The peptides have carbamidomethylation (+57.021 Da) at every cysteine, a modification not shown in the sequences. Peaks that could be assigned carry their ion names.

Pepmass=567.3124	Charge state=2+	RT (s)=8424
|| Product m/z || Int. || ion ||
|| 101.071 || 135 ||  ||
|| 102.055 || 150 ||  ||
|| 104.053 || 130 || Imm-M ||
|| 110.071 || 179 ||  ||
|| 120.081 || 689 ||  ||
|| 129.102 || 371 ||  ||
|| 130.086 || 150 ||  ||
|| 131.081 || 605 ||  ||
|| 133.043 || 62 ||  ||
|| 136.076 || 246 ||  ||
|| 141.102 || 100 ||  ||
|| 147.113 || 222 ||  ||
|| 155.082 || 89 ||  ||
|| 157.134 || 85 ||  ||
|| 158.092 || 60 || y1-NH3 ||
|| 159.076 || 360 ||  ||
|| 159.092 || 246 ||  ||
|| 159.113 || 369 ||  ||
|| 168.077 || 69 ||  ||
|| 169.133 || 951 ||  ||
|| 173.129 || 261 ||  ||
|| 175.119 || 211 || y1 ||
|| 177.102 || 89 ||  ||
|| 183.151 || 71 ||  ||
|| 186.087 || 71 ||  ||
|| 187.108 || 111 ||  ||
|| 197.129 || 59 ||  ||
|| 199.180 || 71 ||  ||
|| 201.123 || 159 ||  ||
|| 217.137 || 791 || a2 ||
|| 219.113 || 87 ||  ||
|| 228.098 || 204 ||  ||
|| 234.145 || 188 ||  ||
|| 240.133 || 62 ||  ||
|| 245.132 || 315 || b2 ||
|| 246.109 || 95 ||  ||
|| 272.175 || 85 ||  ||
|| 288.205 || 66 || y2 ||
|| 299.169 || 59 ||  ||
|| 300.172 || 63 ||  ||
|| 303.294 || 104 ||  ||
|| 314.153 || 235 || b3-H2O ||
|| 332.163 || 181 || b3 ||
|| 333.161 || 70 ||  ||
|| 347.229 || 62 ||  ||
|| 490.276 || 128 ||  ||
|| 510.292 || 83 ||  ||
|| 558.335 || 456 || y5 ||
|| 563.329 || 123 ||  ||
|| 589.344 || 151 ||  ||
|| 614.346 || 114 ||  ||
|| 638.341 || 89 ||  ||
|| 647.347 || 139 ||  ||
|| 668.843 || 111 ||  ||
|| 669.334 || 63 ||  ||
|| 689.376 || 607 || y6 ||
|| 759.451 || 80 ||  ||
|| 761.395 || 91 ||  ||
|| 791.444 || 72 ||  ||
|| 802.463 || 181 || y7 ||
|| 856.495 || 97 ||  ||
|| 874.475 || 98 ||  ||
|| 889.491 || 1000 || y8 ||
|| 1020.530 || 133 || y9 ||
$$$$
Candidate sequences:
  LMSIMGNVLR 0.99
Mods: none
Chemical formula: C48H88N14O13S2
Backbone bonds with an ion: 7 of 9
Source protein: Glucose-fructose oxidoreductase domain-containing protein 1 (GFOD1, Q9NXC2)
Precursor neutral mass: 1132.610 Da
Order not fixed by the main ion series: G6-V8
Apparently also in the isolation window: SASVQGFFLNHYLSK, charge 3, m/z 566.63; its peaks: y1 147.113, b2 159.076, y2 234.145, b3 246.109, y3 347.229, y4 510.292, y5 647.347, y6 761.395, y7 874.475

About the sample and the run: Species: Homo sapiens. Sample conditions: material: brain tissue; clinical group: idiopathic Parkinson's disease. Protease: trypsin. The instrument was Q Exactive HF, and the fragmentation method was HCD.